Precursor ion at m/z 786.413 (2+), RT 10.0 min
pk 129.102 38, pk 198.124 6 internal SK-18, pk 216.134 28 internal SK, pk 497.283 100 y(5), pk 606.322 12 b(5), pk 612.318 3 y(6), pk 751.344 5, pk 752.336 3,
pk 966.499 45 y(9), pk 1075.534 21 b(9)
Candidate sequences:
  FDSKKPKEDPGPAR (confidence 60%)
  something else (confidence 40%)

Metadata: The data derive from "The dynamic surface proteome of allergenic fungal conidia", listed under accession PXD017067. The digesting enzyme was trypsin. The data come from Q Exactive.